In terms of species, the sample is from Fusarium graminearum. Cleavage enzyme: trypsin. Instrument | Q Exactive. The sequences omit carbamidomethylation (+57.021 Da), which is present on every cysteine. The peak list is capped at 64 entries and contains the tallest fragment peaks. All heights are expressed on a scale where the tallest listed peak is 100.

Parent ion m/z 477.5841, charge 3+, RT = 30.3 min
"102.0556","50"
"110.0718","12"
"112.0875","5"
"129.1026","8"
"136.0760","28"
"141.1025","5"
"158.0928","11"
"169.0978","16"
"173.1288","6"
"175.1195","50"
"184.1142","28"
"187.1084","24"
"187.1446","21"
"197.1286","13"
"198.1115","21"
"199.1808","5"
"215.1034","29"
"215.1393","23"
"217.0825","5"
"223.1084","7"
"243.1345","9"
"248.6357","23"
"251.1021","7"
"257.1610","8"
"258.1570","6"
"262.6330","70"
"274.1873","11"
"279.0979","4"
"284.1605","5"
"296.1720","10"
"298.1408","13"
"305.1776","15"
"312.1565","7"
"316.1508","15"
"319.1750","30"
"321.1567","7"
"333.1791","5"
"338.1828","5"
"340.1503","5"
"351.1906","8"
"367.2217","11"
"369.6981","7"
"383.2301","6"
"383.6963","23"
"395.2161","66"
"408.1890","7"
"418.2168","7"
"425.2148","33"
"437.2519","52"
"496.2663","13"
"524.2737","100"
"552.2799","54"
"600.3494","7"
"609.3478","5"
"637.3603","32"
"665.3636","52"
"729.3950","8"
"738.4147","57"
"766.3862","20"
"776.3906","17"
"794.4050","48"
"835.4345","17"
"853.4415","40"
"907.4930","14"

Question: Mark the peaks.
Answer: 175.1195 is y1, 274.1873 is y2, 437.2519 is y3, 552.2799 is y4, 665.3636 is y5, 794.4050 is y6, 907.4930 is y7, 258.1570 is b2, 395.2161 is b3, 198.1115 is b3(2+), 262.6330 is b4(2+), 319.1750 is b5(2+), 766.3862 is b6, 383.6963 is b6(2+), 158.0928 is y1-17, 257.1610 is y2-17, 776.3906 is y6-18, 367.2217 is a3, 215.1393 is internal-EL-28, 243.1345 is internal-EL, 251.1021 is internal-DY-28, 279.0979 is internal-DY, 102.0556 is imm E, 110.0718 is imm H, 112.0875 is imm R-17, 136.0760 is imm Y

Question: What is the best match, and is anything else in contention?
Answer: RTHELELDYVR
Estimated confidence: confident
Runners-up: none close

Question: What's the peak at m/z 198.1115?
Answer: m/z 198.1115 is b3(2+): the first 3 residues (RTH), charge 2+.

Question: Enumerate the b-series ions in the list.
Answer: b2, b3, b4, b5 and b6.

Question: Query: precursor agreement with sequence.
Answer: The expected m/z is 477.5844, making the error -0.6 ppm.

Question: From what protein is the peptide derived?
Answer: Diphthine methyl ester synthase (DPH5, Q4HZI0, Gibberella zeae), residues 256 to 266.